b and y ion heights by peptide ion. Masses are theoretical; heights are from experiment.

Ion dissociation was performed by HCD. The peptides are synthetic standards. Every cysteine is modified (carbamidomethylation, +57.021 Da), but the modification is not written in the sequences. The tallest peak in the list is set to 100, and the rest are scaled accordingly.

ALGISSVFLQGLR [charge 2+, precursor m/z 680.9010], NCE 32
(175.119 5) <y1>
(185.128 18) <b2>
(242.150 41) <b3>
(288.203 1) <y2>
(345.224 9) <y3>
(355.234 4) <b4>
(442.266 2) <b5>
(473.283 9) <y4>
(586.367 11) <y5>
(733.436 40) <y6>
(832.504 15) <y7>
(919.536 29) <y8>
(1006.568 100) <y9>
(1119.652 5) <y10>
(1176.674 31) <y11>

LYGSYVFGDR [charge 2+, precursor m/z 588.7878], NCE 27
(175.119 4) <y1>
(277.155 21) <b2>
(334.176 6) <b3>
(347.167 6) <y3>
(421.208 3) <b4>
(494.236 17) <y4>
(532.246 5) <y9++>
(593.304 17) <y5>
(756.367 14) <y6>
(843.400 11) <y7>
(900.421 100) <y8>
(1063.484 15) <y9>

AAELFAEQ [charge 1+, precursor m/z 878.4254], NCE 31
(143.081 36) <b2>
(147.076 32) <y1>
(272.124 100) <b3>
(276.119 16) <y2>
(385.208 62) <b4>
(494.225 20) <y4>
(532.277 30) <b5>
(603.314 15) <b6>
(732.356 10) <b7>

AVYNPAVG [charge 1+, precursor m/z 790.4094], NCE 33
(171.113 24) <b2>
(175.108 12) <y2>
(246.145 6) <y3>
(334.176 20) <b3>
(343.198 100) <y4>
(448.219 19) <b4>
(457.241 7) <y5>
(545.272 16) <b5>
(616.309 18) <b6>
(715.377 5) <b7>

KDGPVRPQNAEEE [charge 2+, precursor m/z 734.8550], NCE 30
(148.060 12) <y1>
(244.129 31) <b2>
(277.103 9) <y2>
(301.151 6) <b3>
(406.146 5) <y3>
(477.183 3) <y4>
(496.767 12) <b9++>
(497.272 10) <b5>
(532.286 21) <b10++>
(596.807 80) <b11++>
(613.294 3) <y11++>
(653.373 19) <b6>
(661.328 100) <b12++>
(816.337 16) <y7>
(878.484 7) <b8>
(972.438 10) <y8>
(992.527 6) <b9>
(1063.564 10) <b10>
(1168.559 6) <y10>
(1192.607 11) <b11>
(1225.581 29) <y11>
(1340.608 19) <y12>

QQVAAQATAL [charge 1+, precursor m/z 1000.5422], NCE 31
(203.139 7) <y2>
(257.124 100) <b2>
(304.187 7) <y3>
(356.193 67) <b3>
(375.224 7) <y4>
(427.230 53) <b4>
(498.267 72) <b5>
(503.282 12) <y5>
(626.326 30) <b6>
(697.363 30) <b7>
(798.410 12) <b8>
(869.448 12) <b9>

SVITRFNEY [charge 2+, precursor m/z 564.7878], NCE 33
(182.081 17) <y1>
(187.108 28) <b2>
(300.192 3) <b3>
(311.124 1) <y2>
(557.341 6) <b5>
(704.409 2) <b6>
(728.336 7) <y5>
(818.452 11) <b7>
(829.384 52) <y6>
(942.468 100) <y7>
(947.495 12) <b8>

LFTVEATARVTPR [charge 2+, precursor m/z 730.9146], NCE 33
(175.119 73) <y1>
(261.160 79) <b2>
(272.172 49) <y2>
(362.207 59) <b3>
(373.219 16) <y3>
(436.259 100) <y8++>
(472.288 19) <y4>
(550.315 16) <y10++>
(600.838 47) <y11++>
(674.373 39) <y12++>
(871.511 16) <y8>
(989.541 10) <b9>
(1000.553 14) <y9>
(1099.622 15) <y10>
(1189.658 30) <b11>
(1200.670 17) <y11>
(1286.710 16) <b12>

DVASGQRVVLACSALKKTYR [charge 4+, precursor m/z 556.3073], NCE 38
(175.119 25) <y1>
(215.103 39) <b2>
(286.140 6) <b3>
(338.182 5) <y2>
(348.214 9) <y5++>
(404.756 6) <y6++>
(439.230 16) <y3>
(440.274 3) <y7++>
(483.790 11) <y8++>
(563.805 11) <y9++>
(567.325 49) <y4>
(598.345 4) <y15+++>
(599.324 15) <y10++>
(617.352 11) <y16+++>
(646.363 37) <y17+++>
(655.866 9) <y11++>
(670.042 100) <y18+++>
(695.420 38) <y5>
(705.400 5) <y12++>
(764.401 1) <b15++>
(808.504 23) <y6>
(879.541 13) <y7>
(925.525 3) <y16++>
(966.573 15) <y8>
(969.041 3) <y17++>
(1126.604 9) <y9>
(1197.641 5) <y10>

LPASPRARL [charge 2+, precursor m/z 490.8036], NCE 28
(132.102 2) <y1>
(211.144 2) <b2>
(350.217 1) <y6++>
(369.213 2) <b4>
(425.256 6) <b8++>
(434.262 100) <y8++>
(612.394 1) <y5>
(770.463 2) <y7>

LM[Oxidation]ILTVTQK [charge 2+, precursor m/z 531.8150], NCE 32
(147.113 14) <y1>
(261.127 69) <b2>
(275.171 10) <y2>
(374.211 22) <b3>
(376.219 32) <y3>
(475.287 18) <y4>
(487.295 3) <b4>
(576.335 39) <y5>
(689.419 60) <y6>
(802.503 100) <y7>
(949.539 9) <y8>

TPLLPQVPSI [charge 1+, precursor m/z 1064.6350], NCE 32
(199.108 12) <b2>
(219.134 4) <y2>
(312.192 100) <b3>
(316.187 56) <y3>
(415.255 31) <y4>
(425.276 79) <b4>
(522.329 4) <b5>
(640.366 56) <y6>
(650.387 33) <b6>
(749.456 40) <b7>
(753.451 6) <y7>